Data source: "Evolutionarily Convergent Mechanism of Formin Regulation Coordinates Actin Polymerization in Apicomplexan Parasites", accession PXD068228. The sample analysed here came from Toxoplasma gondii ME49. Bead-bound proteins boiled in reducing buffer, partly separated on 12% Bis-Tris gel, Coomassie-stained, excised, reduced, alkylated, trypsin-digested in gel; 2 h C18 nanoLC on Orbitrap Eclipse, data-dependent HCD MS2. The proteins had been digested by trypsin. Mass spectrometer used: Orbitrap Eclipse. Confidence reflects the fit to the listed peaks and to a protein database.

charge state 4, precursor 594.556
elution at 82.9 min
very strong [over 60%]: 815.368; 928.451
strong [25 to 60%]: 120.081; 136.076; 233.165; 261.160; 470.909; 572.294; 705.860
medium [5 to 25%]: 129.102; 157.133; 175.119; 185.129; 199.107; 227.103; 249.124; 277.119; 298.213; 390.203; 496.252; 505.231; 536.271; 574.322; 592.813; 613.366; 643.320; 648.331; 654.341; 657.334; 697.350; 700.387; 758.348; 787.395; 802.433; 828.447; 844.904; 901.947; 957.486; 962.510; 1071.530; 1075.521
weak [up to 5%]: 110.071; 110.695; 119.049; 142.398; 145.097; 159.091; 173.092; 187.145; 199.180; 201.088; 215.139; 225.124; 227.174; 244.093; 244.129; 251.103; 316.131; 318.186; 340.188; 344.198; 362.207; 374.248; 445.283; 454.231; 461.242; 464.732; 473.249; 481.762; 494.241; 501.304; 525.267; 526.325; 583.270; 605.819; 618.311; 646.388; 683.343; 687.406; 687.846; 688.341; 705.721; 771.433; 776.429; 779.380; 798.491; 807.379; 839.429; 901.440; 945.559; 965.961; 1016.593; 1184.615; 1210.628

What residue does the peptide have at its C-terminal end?
Arginine [R].

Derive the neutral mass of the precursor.
2374.195 Da, where the mass equals 4 times (m/z − 1.00728).

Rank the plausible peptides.
#1 ALLFEIDYPEINEGAKPYHR [99%]

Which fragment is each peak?
175.119	y1
572.294	y4
700.387	y5
771.433	y6
828.447	y7
957.486	y8
1071.530	y9
536.271	y9^2
1184.615	y10
592.813	y10^2
657.334	y11^2
705.860	y12^2
470.909	y12^3
787.395	y13^2
525.267	y13^3
844.904	y14^2
901.440	y15^2
965.961	y16^2
185.129	b2
298.213	b3
445.283	b4
574.322	b5
687.406	b6
802.433	b7
648.331	y11-18^2
697.350	y12-17^2
157.133	a2
340.188	int PEI
390.203	int LFE
454.231	int PEIN
505.231	int FEID
583.270	int PEINE
110.071	H immonium
120.081	F immonium
136.076	Y immonium

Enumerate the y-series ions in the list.
y1, y4, y5, y6, y7, y8, y9, y10, y11, y12, y13, y14, y15 and y16.

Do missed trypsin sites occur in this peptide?
Count: 0.

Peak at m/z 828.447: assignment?
The peak at m/z 828.447 is y7: the last 7 residues (GAKPYHR), charge 1+.